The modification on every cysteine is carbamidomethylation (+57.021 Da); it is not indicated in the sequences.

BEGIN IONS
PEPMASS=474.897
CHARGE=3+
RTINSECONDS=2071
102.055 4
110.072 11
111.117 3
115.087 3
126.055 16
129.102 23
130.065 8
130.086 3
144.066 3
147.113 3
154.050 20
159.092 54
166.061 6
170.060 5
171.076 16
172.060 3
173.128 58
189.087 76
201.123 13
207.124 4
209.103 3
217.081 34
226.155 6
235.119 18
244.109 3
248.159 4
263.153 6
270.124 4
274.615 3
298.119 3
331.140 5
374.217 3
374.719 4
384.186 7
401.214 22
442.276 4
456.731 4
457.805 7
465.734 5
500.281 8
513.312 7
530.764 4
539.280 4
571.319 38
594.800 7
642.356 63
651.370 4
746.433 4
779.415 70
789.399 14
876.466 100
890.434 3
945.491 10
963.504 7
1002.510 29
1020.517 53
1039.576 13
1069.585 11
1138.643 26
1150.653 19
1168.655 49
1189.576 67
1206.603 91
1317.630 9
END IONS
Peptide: SEWGSPHAAVPRE (99%)
Intensity explained: 67%; Backbone bonds with an ion: 9 of 12; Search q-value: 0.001; From protein: Pancreatic polypeptide prohormone (PPY, P01298); Residues: 77-89; Taxon: Homo sapiens; Observed mass: 1421.669 Da; Order not fixed by the main ion series: S1-E2, P11-E13
Ion assignments: 401.214 [y3], 500.281 [y4], 571.319 [y5], 642.356 [y6], 779.415 [y7], 876.466 [y8], 963.504 [y9], 1020.517 [y10], 1206.603 [y11], 217.081 [b2], 384.186 [y3-NH3], 945.491 [y9-H2O], 1002.510 [y10-H2O], 1189.576 [y11-NH3], 594.800 [y11-H2O^2], 1317.630 [y12-H2O], 189.087 [a2], 207.124 [internal PH-CO], 209.103 [internal HA], 235.119 [internal PH], 244.109 [internal WG], 331.140 [internal WGS], 102.055 [imm(E)], 110.072 [imm(H)], 159.092 [imm(W)]

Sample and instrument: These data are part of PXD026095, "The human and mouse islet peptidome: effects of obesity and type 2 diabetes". Organisms in this study: Homo sapiens and Mus musculus. Measurement was carried out with no protease digestion. The spectra were recorded on Q Exactive.